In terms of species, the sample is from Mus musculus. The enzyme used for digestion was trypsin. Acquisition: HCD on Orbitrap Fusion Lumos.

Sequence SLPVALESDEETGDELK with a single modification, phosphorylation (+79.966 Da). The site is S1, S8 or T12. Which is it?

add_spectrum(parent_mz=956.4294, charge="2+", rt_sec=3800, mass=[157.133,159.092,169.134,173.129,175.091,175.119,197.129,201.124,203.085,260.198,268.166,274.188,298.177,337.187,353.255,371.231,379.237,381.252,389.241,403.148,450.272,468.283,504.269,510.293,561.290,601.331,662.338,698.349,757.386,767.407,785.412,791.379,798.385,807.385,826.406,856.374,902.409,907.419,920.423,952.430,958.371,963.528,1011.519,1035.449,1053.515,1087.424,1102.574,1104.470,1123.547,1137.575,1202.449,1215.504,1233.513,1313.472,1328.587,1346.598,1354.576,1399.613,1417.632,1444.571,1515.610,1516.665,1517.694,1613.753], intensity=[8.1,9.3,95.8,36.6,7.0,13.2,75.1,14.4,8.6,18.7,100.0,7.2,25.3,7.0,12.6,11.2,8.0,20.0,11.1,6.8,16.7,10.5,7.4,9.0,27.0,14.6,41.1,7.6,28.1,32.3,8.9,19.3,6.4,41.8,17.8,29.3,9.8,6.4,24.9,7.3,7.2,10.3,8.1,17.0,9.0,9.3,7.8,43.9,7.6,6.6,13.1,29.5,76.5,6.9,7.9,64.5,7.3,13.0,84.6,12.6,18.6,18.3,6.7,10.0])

S8 fits y6 at 662.338, y7 at 791.379 and y8 at 920.423; the alternative, T12, fails to. b3 at 298.177, y15^2+ at 856.374 and y13 at 1515.610 will fit S8 but will not fit S1. The answer is S8, corresponding to SLPVALES[Phospho]DEETGDELK.

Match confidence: 99%
Ion assignments:
- int(PVA), 268.166
- int(PV-28), 169.134
- y13-98, 1417.632
- y11-98, 1233.513
- int(PV), 197.129
- y12-98, 1346.598
- y10-98, 1104.470
- y15-98^2+, 807.385
- y6, 662.338
- a2, 173.129
- y15^2+, 856.374
- y5, 561.290
- b3, 298.177
- y8, 920.423
- int(LPVA), 381.252
- y7, 791.379
- y2, 260.198
- y13, 1515.610
- y9, 1035.449
- b5-18, 450.272
- b2, 201.124
- y10, 1202.449
- y12, 1444.571
- y3-18, 371.231
- y3, 389.241
- b5, 468.283
- y15-98, 1613.753
- y8-18, 902.409
- int(PVALE), 510.293
- b4-18, 379.237
- y4, 504.269
- y11-18, 1313.472
- int(ETGD), 403.148